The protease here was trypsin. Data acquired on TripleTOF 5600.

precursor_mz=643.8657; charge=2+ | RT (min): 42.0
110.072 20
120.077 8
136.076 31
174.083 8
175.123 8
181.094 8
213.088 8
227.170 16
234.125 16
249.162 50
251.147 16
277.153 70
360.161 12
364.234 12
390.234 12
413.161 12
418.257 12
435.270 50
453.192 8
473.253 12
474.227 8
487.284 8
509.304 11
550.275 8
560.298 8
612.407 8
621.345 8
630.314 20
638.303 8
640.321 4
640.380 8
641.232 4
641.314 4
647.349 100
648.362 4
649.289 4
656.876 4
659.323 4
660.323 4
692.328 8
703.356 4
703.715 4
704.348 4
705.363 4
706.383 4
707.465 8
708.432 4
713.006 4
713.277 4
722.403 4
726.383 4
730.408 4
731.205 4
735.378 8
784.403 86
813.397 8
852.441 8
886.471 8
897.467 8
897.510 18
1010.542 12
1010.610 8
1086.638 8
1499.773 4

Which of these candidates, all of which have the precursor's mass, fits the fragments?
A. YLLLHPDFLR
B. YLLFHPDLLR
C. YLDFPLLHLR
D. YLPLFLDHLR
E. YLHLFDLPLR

The answer is A, YLLLHPDFLR.

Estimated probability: 95%
Assigned peaks: 110.072 -> H immonium, 136.076 -> Y immonium, 213.088 -> int. PD, 249.162 -> a2, 251.147 -> int. LH, 277.153 -> b2, 364.234 -> int. LLH, 390.234 -> b3, 435.270 -> y3, 630.314 -> y5-NH3, 640.380 -> b5, 647.349 -> y5, 784.403 -> y6